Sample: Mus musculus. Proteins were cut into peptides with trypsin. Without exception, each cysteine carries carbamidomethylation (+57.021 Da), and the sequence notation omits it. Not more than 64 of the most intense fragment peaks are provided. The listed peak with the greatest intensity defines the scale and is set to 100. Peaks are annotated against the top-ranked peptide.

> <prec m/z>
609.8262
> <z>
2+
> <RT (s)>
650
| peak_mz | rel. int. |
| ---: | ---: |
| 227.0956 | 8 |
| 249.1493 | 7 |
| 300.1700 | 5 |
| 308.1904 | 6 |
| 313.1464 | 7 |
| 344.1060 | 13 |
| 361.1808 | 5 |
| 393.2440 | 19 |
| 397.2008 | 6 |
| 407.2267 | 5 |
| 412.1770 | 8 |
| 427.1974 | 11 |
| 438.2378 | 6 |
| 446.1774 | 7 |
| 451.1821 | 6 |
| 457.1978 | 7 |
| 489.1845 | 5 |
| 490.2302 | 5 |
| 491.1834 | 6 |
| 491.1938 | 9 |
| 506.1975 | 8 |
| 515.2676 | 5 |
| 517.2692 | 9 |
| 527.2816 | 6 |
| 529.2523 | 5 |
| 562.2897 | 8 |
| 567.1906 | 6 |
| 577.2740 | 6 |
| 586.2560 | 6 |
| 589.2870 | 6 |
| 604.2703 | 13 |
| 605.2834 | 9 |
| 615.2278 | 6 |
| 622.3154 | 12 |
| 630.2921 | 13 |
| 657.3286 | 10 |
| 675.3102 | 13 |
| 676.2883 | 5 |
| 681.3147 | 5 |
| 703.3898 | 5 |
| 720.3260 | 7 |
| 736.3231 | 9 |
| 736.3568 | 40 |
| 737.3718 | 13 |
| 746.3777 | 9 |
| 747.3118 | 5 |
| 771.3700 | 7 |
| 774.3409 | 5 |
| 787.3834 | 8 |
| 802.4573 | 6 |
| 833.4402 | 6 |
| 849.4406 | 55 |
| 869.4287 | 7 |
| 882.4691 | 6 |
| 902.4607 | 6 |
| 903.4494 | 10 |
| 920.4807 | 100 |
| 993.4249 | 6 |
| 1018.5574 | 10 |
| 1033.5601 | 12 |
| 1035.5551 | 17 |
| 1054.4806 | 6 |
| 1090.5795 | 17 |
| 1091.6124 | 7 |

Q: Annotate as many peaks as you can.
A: [(393.2440, "y3"), (457.1978, "int LNDN"), (491.1834, "int NDNF"), (605.2834, "y5-NH3"), (622.3154, "y5"), (736.3568, "y6"), (849.4406, "y7"), (902.4607, "y8-H2O"), (903.4494, "y8-NH3"), (920.4807, "y8"), (1033.5601, "y9"), (1090.5795, "y10")]

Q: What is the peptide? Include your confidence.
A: GAGIALNDNFVK
P(correct): 0.99

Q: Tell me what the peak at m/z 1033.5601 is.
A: The ion y9 accounts for m/z 1033.5601: the last 9 residues (IALNDNFVK), charge 1+.

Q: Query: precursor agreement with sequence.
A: Since the calculated m/z is 609.8275, the error works out to -2.1 ppm.